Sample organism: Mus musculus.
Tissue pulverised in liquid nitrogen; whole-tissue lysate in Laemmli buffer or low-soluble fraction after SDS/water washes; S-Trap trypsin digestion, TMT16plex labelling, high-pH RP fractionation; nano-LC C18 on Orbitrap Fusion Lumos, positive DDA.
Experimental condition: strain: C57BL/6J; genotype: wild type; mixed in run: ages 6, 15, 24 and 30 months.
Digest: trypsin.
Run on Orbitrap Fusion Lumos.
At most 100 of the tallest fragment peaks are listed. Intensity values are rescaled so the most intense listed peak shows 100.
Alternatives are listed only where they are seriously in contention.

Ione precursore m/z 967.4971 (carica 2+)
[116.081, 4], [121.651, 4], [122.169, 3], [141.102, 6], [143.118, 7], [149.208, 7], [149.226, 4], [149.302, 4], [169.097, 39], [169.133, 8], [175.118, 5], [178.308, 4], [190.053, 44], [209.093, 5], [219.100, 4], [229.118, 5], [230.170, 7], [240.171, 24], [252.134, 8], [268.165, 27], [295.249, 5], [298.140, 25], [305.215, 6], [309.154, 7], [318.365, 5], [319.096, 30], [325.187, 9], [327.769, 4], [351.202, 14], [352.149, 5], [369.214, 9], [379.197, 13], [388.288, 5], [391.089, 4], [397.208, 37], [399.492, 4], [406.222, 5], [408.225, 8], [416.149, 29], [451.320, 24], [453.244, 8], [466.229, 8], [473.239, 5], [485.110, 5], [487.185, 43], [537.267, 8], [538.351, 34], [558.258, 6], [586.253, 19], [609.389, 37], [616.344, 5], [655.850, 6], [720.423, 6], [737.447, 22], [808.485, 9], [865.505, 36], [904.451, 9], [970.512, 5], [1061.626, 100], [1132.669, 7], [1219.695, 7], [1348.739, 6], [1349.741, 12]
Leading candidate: (ac)-M(ox)EPAVESAPVGAQASK(tmtpro) 99%
Elemental formula: C76[13C]7H137N19[15N]2O29S
Matched intensity: 72%
Backbone bonds with an ion: 14 of 15
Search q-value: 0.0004
Peaks accounted for:
- internal PA-CO, 141.10
- internal PA, 169.10
- b1, 190.05
- internal VE, 229.12
- internal PAV, 268.17
- internal EPA, 298.14
- whole tag, 305.22
- b2, 319.10
- internal APVG, 325.19
- b3-CH4SO, 352.15
- internal EPAV, 397.21
- b3, 416.15
- y1, 451.32
- internal PVGAQ, 453.24
- b4, 487.19
- y2, 538.35
- a5, 558.26
- b5, 586.25
- y3, 609.39
- y4-NH3, 720.42
- y4, 737.45
- y5, 808.49
- y6, 865.51
- y8, 1061.63
- y9, 1132.67
- y10, 1219.70
- y11, 1348.74